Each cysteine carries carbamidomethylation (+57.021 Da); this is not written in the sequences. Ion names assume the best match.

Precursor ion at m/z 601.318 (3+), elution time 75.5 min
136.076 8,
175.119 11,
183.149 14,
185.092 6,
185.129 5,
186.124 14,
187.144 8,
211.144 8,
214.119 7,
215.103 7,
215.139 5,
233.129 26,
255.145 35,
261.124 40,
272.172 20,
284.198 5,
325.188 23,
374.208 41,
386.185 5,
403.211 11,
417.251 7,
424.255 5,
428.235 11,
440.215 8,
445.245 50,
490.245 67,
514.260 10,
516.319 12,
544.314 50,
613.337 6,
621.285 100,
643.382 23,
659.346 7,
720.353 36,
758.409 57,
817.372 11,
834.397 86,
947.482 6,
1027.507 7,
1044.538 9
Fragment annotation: 136.076 imm. Y | 175.119 y1 | 183.149 int. PL-CO | 185.129 int. LA | 186.124 int. NV-CO | 211.144 int. PL | 214.119 int. NV | 215.103 int. VD | 233.129 a2 | 255.145 y2-NH3 | 261.124 b2 | 272.172 y2 | 284.198 int. LAV | 325.188 int. PLN | 374.208 b3 | 386.185 y3-NH3 | 403.211 y3 | 417.251 a4 | 424.255 int. PLNV | 440.215 int. DPLN | 445.245 b4 | 490.245 y4 | 514.260 y9-NH3^2 | 516.319 a5 | 544.314 b5 | 621.285 y5 | 643.382 b6 | 720.353 y6 | 758.409 b7 | 817.372 y7-NH3 | 834.397 y7 | 947.482 y8 | 1027.507 y9-NH3 | 1044.538 y9
Candidate: PYLAVVDPLNVMSMPR [99%]
Formula: C81H132N20O22S2; Calculated monoisotopic mass: 1800.9266 Da; Cleavages seen: 14 of 15; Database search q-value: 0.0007; Precursor neutral mass: 1800.932 Da; Residues the ladder does not order: P1-Y2

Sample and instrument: The peptides result from digestion with trypsin. Ion dissociation was performed by HCD.